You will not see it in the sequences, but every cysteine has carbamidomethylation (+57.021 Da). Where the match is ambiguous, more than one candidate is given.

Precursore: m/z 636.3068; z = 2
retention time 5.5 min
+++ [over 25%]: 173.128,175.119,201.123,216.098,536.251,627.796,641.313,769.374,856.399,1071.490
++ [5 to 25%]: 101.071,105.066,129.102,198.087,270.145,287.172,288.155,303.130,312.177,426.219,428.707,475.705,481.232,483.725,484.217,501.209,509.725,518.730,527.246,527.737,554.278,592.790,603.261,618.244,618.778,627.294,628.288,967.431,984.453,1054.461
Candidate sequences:
1. SLSQSQSQNHR [99%]
PTMs: none
Formula: C49H82N20O20
Calculated mass: 1270.6014 Da
Intensity explained: 86%
Backbone bonds with an ion: 10 of 10
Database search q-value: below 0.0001
Protein match: Cationic amino acid transporter C-terminal domain-containing protein (MARPO_0083s0078, A0A2R6WJT5)
Species: Marchantia polymorpha
Neutral mass: 1270.599 Da
Stretches of unproven order: none
Peak assignments: 101.071 imm Q; 173.128 a2; 175.119 y1; 198.087 int. SQ-H2O; 201.123 b2; 216.098 int. SQ; 270.145 b3-H2O; 288.155 b3; 303.130 int. SQS; 312.177 y2; 426.219 y3; 428.707 y7²⁺; 483.725 y8-H2O²⁺; 484.217 y8-NH3²⁺; 527.246 y9-H2O²⁺; 527.737 y9-NH3²⁺; 536.251 y9²⁺; 554.278 y4; 592.790 y10²⁺; 627.294 parent-H2O²⁺; 627.796 parent-NH3²⁺; 641.313 y5; 769.374 y6; 856.399 y7; 967.431 y8-NH3; 984.453 y8; 1054.461 y9-NH3; 1071.490 y9

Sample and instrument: Organism: Marchantia polymorpha. Recorded for this sample: run type: fraction series; material: thallus with rhizoids; pooled conditions: Tak-1, Tak-2, Mpfer-1, Mpmri-1; extract: strong cation exchange fractionation; fraction: SCX fraction 8. The proteins were cleaved with trypsin. The measurements used Q Exactive Plus as the mass spectrometer and HCD for fragmentation.